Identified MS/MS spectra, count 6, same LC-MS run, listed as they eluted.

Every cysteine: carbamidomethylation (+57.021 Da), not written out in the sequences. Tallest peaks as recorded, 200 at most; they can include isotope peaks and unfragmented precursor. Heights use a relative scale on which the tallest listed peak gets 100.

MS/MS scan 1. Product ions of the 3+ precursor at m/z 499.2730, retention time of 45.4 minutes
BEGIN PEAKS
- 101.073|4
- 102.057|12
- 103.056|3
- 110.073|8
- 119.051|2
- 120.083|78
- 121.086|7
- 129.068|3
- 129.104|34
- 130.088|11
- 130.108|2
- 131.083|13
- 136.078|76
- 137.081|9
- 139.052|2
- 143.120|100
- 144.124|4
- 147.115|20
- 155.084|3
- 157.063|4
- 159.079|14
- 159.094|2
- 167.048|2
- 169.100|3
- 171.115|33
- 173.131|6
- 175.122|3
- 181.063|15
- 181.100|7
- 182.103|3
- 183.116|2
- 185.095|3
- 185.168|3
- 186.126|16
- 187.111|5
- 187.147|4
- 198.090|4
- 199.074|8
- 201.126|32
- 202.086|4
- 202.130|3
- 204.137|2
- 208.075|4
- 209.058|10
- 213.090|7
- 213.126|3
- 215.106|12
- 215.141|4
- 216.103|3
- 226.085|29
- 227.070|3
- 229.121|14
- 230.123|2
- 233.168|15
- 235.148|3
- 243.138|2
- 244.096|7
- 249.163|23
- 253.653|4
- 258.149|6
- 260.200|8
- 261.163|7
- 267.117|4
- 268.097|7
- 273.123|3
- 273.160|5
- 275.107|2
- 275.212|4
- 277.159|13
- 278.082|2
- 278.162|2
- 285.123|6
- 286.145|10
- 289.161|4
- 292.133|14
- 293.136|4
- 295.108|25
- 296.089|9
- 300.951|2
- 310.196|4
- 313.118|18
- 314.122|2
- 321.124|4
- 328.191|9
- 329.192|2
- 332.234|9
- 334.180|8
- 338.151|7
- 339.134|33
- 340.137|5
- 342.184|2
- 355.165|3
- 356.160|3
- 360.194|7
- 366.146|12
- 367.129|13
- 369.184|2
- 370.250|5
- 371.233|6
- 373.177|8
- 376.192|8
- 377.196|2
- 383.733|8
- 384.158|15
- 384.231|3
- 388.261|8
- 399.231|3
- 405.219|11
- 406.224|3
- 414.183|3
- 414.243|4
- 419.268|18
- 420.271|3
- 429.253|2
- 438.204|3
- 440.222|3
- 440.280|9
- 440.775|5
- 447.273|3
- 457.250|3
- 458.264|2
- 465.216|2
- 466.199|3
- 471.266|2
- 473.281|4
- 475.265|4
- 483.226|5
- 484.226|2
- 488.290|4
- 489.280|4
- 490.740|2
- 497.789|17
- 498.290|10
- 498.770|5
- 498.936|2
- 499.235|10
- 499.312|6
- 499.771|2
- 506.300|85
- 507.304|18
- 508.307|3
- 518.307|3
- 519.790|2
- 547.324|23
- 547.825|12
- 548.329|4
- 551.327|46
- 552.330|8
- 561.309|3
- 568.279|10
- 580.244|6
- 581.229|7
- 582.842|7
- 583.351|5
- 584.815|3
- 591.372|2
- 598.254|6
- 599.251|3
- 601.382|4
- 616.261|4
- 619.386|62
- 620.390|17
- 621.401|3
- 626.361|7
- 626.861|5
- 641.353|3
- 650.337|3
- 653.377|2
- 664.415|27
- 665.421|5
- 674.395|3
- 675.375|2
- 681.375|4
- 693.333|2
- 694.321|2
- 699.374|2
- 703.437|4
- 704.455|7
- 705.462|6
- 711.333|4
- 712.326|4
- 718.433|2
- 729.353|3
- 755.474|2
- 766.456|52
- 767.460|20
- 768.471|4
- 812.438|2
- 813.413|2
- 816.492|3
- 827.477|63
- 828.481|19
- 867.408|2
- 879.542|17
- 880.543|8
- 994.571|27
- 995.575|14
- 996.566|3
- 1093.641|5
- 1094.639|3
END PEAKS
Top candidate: ENSAVDLFISSGKK with an M+1 precursor (0.99)
Ions assigned:
102.06	a_1
120.08	F immonium
121.09	F immonium isotope
129.10	y_1-H2O
130.09	y_1-NH3
130.11	y_1-H2O isotope
147.12	y_1
216.10	a_2
226.09	b_2-H2O
227.07	b_2-NH3
244.10	b_2
253.65	y_5++
258.15	int SAV
273.12	int NSA
273.16	int SGK
275.21	y_2
286.15	int AVD
310.20	y_6++
313.12	b_3-H2O
314.12	b_3-H2O isotope
328.19	int VDL
329.19	int VDL isotope
332.23	y_3
360.19	int SSGK
373.18	int SAVD
376.19	int DLF
377.20	int DLF isotope
383.73	y_7++
384.16	b_4-H2O
384.23	y_7++ isotope
399.23	int AVDL
419.27	y_4
420.27	y_4 isotope
440.28	y_8++
475.27	int VDLF
483.23	b_5-H2O
484.23	b_5-H2O isotope
488.29	y_5-H2O
489.28	int DLFI
498.94	precursor+++
506.30	y_5
507.30	y_5 isotope
508.31	y_5 2nd isotope
547.32	y_10++
547.83	y_10++ isotope
548.33	y_10++ 2nd isotope
582.84	y_11++
598.25	b_6-H2O
616.26	b_6
619.39	y_6
620.39	y_6 isotope
626.36	y_12++
626.86	y_12++ isotope
712.33	b_7-NH3
729.35	b_7
766.46	y_7
767.46	y_7 isotope
879.54	y_8
880.54	y_8 isotope
994.57	y_9
995.58	y_9 isotope
1093.64	y_10
1094.64	y_10 isotope

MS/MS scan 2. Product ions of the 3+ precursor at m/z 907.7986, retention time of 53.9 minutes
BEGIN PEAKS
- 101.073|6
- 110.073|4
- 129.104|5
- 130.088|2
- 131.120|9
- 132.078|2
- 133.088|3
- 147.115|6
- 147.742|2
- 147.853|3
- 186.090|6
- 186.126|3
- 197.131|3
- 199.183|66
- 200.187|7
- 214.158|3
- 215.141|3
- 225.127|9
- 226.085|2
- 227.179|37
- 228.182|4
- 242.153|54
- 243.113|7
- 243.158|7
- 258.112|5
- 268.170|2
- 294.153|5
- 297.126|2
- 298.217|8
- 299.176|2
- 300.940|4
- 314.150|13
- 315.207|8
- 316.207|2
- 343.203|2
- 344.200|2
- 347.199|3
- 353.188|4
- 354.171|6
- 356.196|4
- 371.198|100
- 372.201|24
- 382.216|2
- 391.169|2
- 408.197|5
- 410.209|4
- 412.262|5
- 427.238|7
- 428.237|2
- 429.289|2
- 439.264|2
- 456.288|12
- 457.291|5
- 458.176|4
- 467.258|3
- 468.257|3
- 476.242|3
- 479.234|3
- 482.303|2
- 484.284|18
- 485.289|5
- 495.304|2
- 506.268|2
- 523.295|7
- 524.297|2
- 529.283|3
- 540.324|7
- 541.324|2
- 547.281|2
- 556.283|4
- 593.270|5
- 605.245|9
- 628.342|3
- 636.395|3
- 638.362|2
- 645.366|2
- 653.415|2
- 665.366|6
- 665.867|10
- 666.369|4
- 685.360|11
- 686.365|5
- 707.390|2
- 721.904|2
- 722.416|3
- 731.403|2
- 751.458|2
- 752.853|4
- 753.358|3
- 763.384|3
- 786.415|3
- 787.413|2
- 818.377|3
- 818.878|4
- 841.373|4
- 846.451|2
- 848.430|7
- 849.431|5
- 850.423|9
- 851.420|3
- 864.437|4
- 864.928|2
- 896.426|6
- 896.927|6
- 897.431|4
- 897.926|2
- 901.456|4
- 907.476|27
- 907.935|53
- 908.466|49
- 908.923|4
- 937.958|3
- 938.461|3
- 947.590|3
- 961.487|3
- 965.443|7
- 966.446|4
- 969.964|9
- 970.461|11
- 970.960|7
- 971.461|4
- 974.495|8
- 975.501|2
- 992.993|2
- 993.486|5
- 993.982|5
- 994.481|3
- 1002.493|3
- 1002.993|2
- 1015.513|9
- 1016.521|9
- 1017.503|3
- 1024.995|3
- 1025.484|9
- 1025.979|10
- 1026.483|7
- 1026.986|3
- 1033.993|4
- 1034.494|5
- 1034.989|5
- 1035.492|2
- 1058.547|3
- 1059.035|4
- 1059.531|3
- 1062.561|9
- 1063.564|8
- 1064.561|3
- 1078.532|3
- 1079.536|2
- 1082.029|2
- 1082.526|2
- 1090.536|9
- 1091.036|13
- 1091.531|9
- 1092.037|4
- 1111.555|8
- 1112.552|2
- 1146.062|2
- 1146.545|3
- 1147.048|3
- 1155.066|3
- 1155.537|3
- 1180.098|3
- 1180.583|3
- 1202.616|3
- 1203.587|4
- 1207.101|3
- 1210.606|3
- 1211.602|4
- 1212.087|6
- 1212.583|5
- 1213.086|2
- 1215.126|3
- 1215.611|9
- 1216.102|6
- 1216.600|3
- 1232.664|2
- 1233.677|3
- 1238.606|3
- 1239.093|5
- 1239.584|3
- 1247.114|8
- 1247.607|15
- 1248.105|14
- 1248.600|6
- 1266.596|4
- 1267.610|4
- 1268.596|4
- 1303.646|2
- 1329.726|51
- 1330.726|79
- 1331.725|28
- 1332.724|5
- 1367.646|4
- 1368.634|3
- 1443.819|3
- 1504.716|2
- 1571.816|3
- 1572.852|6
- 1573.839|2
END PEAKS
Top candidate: LIANQLQFGVMHTGMIDSGINANM(ox)K with an M+2 precursor (0.95)
Ions assigned:
101.07	Q immonium
110.07	H immonium
129.10	y_1-H2O
130.09	y_1-NH3
147.12	y_1
199.18	a_2
200.19	a_2 isotope
227.18	b_2
228.18	b_2 isotope
294.15	y_2
298.22	b_3
299.18	int IAN
314.15	int ANQ
344.20	y_3-CH4SO
356.20	int NQL
391.17	y_3-NH3
408.20	y_3
412.26	b_4
427.24	int IANQ
428.24	int IANQ isotope
479.23	y_4
523.30	b_5-NH3
524.30	b_5-NH3 isotope
529.28	y_5-CH4SO
540.32	b_5
541.32	b_5 isotope
593.27	y_5
653.42	b_6
752.85	y_14++
753.36	y_14++ isotope
763.38	y_7
818.38	y_15++
818.88	y_15++ isotope
850.42	y_8
851.42	y_8 isotope
896.43	y_17++
896.93	y_17++ isotope
897.43	y_17++ 2nd isotope
897.93	y_17++ 3rd isotope
901.46	precursor-NH3+++
937.96	y_18-CH4SO++
938.46	y_18-CH4SO++ isotope
965.44	y_9
966.45	y_9 isotope
969.96	y_18++
970.46	y_18++ isotope
970.96	y_18++ 2nd isotope
971.46	y_18++ 3rd isotope
1025.00	y_19-H2O++
1025.48	y_19-NH3++
1025.98	y_19-NH3++ isotope
1026.48	y_19-NH3++ 2nd isotope
1026.99	y_19-NH3++ 3rd isotope
1033.99	y_19++
1034.49	y_19++ isotope
1034.99	y_19++ 2nd isotope
1035.49	y_19++ 3rd isotope
1078.53	y_10
1079.54	y_10 isotope
1082.03	y_20-NH3++
1082.53	y_20-NH3++ isotope
1090.54	y_20++
1091.04	y_20++ isotope
1091.53	y_20++ 2nd isotope
1092.04	y_20++ 3rd isotope
1146.06	y_21-NH3++
1211.60	y_22++
1238.61	y_23-NH3++
1247.11	y_23++
1247.61	y_23++ isotope
1248.11	y_23++ 2nd isotope
1248.60	y_23++ 3rd isotope
1266.60	y_12
1267.61	y_12 isotope
1303.65	y_24++
1367.65	y_13
1504.72	y_14

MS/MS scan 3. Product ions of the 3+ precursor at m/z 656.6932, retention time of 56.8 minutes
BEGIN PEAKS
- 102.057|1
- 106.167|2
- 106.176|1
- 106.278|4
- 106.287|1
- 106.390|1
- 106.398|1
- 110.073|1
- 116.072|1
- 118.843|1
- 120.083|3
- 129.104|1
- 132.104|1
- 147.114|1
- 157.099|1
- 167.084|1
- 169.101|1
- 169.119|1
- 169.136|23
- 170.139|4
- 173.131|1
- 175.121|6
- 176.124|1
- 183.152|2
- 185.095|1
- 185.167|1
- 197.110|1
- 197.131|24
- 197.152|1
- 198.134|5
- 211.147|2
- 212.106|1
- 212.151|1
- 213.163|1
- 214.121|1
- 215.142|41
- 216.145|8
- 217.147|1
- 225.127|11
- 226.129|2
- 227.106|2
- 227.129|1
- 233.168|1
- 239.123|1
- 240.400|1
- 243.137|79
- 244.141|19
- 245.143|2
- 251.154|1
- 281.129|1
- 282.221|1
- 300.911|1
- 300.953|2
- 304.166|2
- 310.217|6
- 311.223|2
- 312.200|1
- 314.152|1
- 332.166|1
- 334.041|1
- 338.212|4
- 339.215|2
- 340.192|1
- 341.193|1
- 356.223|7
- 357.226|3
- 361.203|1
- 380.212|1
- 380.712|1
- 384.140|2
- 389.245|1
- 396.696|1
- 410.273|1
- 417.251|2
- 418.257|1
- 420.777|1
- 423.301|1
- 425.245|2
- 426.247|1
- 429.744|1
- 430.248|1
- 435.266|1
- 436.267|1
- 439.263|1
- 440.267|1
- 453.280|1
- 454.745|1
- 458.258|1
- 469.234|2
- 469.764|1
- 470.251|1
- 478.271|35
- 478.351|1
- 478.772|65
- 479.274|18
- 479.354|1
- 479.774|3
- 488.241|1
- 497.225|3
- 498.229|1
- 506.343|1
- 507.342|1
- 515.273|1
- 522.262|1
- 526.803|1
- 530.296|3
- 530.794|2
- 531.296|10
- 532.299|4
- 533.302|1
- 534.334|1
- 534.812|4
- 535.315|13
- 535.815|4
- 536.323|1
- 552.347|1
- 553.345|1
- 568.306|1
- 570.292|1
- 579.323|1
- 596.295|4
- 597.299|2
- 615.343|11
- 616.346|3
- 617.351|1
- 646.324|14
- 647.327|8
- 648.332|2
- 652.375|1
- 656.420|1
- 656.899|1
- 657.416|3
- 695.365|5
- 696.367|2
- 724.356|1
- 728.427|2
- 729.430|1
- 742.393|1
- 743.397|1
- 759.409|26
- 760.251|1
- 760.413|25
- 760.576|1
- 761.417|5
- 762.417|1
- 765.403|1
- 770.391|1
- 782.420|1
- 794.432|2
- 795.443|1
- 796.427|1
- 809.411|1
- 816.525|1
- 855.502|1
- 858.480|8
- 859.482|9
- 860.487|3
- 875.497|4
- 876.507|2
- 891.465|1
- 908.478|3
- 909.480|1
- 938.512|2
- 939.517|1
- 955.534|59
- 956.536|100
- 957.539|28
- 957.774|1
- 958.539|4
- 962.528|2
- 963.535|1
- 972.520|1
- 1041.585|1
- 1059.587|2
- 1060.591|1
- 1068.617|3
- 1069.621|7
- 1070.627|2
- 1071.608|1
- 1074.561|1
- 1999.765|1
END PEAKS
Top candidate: MDHLVVVNPSFIPELEK with an M+1 precursor (0.90)
Ions assigned:
102.06	E immonium
110.07	H immonium
120.08	F immonium
129.10	y_1-H2O
147.11	y_1
384.14	b_3
389.25	y_3
429.74	y_7-NH3++
430.25	y_7-NH3++ isotope
454.75	b_8++
497.23	b_4
498.23	b_4 isotope
530.30	y_9++
530.79	y_9++ isotope
596.30	b_5
597.30	b_5 isotope
615.34	y_5
616.35	y_5 isotope
617.35	y_5 2nd isotope
695.37	b_6
696.37	b_6 isotope
728.43	y_6
729.43	y_6 isotope
794.43	b_7
795.44	b_7 isotope
858.48	y_7-NH3
859.48	y_7-NH3 isotope
860.49	y_7-NH3 2nd isotope
875.50	y_7
876.51	y_7 isotope
908.48	b_8
909.48	b_8 isotope
962.53	y_8
963.54	y_8 isotope
1041.59	y_9-H2O
1059.59	y_9
1060.59	y_9 isotope
1074.56	b_10-H2O

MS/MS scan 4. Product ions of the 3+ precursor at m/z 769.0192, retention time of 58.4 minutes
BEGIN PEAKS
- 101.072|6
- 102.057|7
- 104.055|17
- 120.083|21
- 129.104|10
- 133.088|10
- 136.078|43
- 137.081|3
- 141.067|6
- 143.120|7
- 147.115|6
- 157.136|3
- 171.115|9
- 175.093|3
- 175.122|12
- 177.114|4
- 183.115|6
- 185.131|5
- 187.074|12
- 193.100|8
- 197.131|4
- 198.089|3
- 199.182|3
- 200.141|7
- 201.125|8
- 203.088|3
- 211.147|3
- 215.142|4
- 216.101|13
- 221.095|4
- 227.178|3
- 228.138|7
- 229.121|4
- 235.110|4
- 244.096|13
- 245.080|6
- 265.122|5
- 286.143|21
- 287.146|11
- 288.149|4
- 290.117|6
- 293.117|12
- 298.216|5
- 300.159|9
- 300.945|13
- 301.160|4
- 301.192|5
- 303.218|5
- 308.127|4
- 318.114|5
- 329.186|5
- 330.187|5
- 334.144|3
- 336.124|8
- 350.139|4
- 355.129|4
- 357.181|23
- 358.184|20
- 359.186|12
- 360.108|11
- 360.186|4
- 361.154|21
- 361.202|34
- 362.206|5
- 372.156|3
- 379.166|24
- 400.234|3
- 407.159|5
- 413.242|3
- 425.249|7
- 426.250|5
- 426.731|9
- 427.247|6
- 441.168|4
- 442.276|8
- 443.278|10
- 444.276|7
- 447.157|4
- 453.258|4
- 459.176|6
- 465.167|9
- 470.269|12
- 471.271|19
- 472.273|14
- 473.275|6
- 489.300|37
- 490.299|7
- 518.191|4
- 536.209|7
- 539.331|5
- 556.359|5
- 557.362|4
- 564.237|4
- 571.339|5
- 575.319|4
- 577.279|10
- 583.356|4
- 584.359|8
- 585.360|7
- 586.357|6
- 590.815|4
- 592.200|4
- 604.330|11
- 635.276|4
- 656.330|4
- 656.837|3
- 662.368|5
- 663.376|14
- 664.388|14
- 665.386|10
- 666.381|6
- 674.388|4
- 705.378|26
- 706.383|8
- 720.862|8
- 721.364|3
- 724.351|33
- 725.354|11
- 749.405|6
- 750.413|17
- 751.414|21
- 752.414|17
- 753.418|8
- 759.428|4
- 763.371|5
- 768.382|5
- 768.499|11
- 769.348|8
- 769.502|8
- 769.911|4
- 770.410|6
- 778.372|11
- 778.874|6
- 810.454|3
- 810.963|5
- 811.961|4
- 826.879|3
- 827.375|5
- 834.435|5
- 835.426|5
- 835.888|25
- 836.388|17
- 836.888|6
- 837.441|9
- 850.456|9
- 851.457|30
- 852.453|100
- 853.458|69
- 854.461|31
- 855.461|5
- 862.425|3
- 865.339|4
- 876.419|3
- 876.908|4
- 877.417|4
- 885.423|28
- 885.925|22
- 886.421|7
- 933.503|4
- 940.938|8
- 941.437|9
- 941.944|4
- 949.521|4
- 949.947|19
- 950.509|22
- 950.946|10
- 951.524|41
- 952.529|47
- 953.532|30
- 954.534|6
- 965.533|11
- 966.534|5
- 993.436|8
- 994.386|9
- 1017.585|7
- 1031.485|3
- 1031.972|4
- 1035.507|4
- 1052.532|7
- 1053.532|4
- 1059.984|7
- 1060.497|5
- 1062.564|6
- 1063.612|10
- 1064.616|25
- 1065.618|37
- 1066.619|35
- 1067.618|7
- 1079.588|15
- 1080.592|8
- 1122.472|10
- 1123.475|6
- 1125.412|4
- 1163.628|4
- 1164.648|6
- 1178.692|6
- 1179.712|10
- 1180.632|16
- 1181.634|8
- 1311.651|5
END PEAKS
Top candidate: AN(deam)GYEVDDEMTNIFTDWRK (0.98)
Ions assigned:
102.06	E immonium
104.06	M immonium
120.08	F immonium
129.10	y_1-H2O
136.08	Y immonium
137.08	Y immonium isotope
147.12	y_1
187.07	b_2
216.10	a_3
244.10	b_3
303.22	y_2
329.19	int TNI
336.12	int N(deam)GY
350.14	int GYE
360.11	int DDE
379.17	a_4
407.16	b_4
426.73	y_6++
459.18	int EVDD
465.17	int N(deam)GYE
489.30	y_3
490.30	y_3 isotope
518.19	b_5-H2O
536.21	b_5
590.82	y_9++
604.33	y_4
635.28	b_6
705.38	y_5
706.38	y_5 isotope
720.86	y_11++
721.36	y_11++ isotope
778.37	y_12++
778.87	y_12++ isotope
826.88	y_13-H2O++
827.38	y_13-NH3++
834.44	y_6-H2O
835.43	y_6-NH3
835.89	y_13++
836.39	y_13++ isotope
836.89	y_13++ 2nd isotope
852.45	y_6
853.46	y_6 isotope
854.46	y_6 2nd isotope
855.46	y_6 3rd isotope
865.34	b_8
876.42	y_14-H2O++
876.91	y_14-NH3++
877.42	y_14-NH3++ isotope
885.42	y_14++
885.93	y_14++ isotope
886.42	y_14++ 2nd isotope
940.94	y_15-H2O++
941.44	y_15-H2O++ isotope
941.94	y_15-H2O++ 2nd isotope
949.95	y_15++
965.53	y_7
966.53	y_7 isotope
994.39	b_9
1031.49	y_16++
1059.98	y_17++
1079.59	y_8
1080.59	y_8 isotope
1125.41	b_10
1180.63	y_9
1181.63	y_9 isotope

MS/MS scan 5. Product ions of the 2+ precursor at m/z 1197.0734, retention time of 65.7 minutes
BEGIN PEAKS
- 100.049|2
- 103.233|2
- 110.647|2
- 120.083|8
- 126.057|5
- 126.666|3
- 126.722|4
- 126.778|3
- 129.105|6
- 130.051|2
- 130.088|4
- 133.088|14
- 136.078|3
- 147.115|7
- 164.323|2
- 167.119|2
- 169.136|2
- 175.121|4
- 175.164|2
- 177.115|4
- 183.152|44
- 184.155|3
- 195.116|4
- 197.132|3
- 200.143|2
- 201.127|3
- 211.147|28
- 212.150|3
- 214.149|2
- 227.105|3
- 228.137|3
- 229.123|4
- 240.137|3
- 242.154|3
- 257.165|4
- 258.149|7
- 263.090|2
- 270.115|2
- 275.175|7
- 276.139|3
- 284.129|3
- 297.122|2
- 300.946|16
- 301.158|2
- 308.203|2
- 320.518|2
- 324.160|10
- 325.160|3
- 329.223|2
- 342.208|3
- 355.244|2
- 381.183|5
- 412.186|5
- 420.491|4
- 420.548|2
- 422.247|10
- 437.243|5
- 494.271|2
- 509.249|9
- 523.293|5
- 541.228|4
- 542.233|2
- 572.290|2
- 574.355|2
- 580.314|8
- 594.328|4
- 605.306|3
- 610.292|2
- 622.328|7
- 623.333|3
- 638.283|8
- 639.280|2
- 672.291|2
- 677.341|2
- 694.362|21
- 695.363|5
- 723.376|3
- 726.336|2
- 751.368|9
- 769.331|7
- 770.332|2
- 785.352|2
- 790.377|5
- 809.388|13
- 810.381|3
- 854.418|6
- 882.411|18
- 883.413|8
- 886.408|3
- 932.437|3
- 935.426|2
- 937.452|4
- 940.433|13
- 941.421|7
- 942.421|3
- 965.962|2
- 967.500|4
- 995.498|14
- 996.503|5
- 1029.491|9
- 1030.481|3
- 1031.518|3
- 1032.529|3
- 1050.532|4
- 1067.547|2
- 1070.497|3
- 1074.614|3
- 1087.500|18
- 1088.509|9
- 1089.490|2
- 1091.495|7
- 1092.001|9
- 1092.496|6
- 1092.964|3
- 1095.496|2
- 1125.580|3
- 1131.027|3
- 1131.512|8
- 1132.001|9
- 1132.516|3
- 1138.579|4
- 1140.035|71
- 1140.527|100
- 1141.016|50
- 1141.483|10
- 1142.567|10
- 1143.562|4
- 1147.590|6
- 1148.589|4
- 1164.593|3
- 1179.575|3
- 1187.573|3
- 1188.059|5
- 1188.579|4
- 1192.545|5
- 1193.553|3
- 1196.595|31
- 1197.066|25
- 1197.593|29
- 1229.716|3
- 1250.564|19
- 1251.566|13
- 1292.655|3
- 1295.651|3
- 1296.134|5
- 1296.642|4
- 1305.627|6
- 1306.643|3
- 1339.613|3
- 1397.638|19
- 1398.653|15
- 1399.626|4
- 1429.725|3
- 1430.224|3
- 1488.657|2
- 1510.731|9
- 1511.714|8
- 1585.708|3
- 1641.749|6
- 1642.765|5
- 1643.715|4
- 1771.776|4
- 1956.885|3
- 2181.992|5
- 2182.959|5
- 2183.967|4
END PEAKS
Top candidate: LPPEGQEMLFYFMDNGTFQK with an M+1 precursor (0.99)
Ions assigned:
120.08	F immonium
129.11	y_1-H2O
130.09	y_1-NH3
136.08	Y immonium
147.12	y_1
167.12	int PP-CO
183.15	a_2
184.16	a_2 isotope
195.12	int PP
211.15	b_2
212.15	b_2 isotope
227.11	int PE
257.17	y_2-H2O
258.15	y_2-NH3
275.18	y_2
276.14	int FQ
284.13	int PEG
308.20	b_3
324.16	int PPE
325.16	int PPE isotope
381.18	int PPEG
412.19	int PEGQ
422.25	y_3
437.24	b_4
494.27	b_5
523.29	y_4
541.23	int PEGQE
542.23	int PEGQE isotope
580.31	y_5
594.33	a_6
605.31	b_6-NH3
622.33	b_6
623.33	b_6 isotope
638.28	int PPEGQE
677.34	y_6-NH3
694.36	y_6
695.36	y_6 isotope
723.38	a_7
751.37	b_7
809.39	y_7
854.42	a_8
882.41	b_8
883.41	b_8 isotope
940.43	y_8
941.42	y_15-NH3++
967.50	a_9
995.50	b_9
996.50	b_9 isotope
1087.50	y_9
1088.51	y_9 isotope
1091.50	y_18++
1092.00	y_18++ isotope
1092.50	y_18++ 2nd isotope
1131.03	y_19-H2O++
1131.51	y_19-NH3++
1140.04	y_19++
1140.53	y_19++ isotope
1142.57	b_10
1143.56	b_10 isotope
1187.57	precursor-H2O++
1188.06	precursor-NH3++
1250.56	y_10
1251.57	y_10 isotope
1305.63	b_11
1397.64	y_11
1398.65	y_11 isotope
1510.73	y_12
1641.75	y_13
1642.77	y_13 isotope
2181.99	y_18

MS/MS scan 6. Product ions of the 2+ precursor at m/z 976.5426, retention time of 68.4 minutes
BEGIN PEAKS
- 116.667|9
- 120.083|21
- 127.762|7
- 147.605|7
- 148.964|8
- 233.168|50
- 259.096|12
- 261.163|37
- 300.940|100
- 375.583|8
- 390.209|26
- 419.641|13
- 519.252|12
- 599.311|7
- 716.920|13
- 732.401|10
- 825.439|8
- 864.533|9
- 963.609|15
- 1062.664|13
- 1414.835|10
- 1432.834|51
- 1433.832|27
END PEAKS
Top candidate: FLEEPDGTVVAFLLTTAK with an M+1 precursor (0.90)
Ions assigned:
120.08	F immonium
233.17	a_2
259.10	int EE
261.16	b_2
390.21	b_3
519.25	b_4
716.92	y_14++
864.53	y_8
963.61	y_9
1062.66	y_10
1432.83	y_14
1433.83	y_14 isotope

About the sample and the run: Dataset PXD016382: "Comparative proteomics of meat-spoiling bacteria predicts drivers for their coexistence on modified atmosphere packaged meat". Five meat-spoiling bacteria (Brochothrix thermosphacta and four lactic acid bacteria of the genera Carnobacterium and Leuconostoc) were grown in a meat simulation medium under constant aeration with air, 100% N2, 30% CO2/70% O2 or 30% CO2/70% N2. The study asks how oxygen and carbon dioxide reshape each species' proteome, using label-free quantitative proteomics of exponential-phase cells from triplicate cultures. Digestion enzyme: trypsin. Mass spectrometer Q Exactive HF-X, fragmentation HCD.